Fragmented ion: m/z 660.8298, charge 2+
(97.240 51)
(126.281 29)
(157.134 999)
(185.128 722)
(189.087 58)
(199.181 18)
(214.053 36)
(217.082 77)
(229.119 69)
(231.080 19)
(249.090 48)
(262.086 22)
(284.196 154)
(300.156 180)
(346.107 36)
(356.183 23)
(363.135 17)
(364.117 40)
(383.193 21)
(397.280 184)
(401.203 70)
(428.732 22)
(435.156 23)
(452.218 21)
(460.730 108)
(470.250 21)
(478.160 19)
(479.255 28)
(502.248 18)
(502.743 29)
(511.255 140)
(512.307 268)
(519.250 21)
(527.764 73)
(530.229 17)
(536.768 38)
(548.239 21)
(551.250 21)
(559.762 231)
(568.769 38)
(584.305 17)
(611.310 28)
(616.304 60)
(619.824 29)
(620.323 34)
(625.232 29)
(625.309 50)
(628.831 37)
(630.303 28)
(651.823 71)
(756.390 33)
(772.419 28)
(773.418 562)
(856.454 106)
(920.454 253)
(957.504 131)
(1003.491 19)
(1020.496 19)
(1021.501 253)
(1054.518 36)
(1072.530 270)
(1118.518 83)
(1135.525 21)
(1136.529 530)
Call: ALDTM[+15.9949]NFDLVR[+10.0083], 0.99
Chemical formula: C50[13C]6H91N11[15N]4O19S
Monoisotopic mass: 1319.6419 Da
Cleavages seen: 9 of 10
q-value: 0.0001
Protein match: Polyadenylate-binding protein (pAbp, P21187)
Residues: 59-69
Taxon: Drosophila melanogaster
Precursor neutral mass: 1319.645 Da
Residues whose order the peaks leave open: N6-F7
Peaks accounted for: 284.196 y2, 397.280 y3, 512.307 y4, 773.418 y6, 920.454 y7, 460.730 y7++, 1021.501 y8, 511.255 y8++, 568.769 y9++, 625.309 y10++, 185.128 b2, 300.156 b3, 401.203 b4, 548.239 b5, 1136.529 b10, 756.390 y6-NH3, 856.454 y7-CH4SO, 428.732 y7-CH4SO++, 452.218 y7-NH3++, 957.504 y8-CH4SO, 1003.491 y8-H2O, 479.255 y8-CH4SO++, 502.248 y8-H2O++, 502.743 y8-NH3++, 1072.530 y9-CH4SO, 536.768 y9-CH4SO++, 559.762 y9-H2O++, 616.304 y10-H2O++, 383.193 b4-H2O, 530.229 b5-H2O, 1118.518 b10-H2O, 157.134 a2, 628.831 parent-CH4SO++, 651.823 parent-H2O++, 189.087 internal-DT-CO, 217.082 internal-DT, 229.119 internal-LD, 231.080 internal-TM[+15.9949]-H2O, 249.090 internal-TM[+15.9949], 262.086 internal-M[+15.9949]N, 346.107 internal-DTM[+15.9949]-H2O, 363.135 internal-TM[+15.9949]N, 364.117 internal-DTM[+15.9949], 478.160 internal-DTM[+15.9949]N

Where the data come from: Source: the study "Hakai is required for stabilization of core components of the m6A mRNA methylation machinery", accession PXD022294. Biological source: Drosophila melanogaster. Recorded for this sample: strain: S2R+; material: cells; silac mix: Hakai knockdown (heavy) vs lacZ control knockdown (light), forward. Proteins were proteolysed with trypsin. Acquisition: HCD on Q Exactive Plus.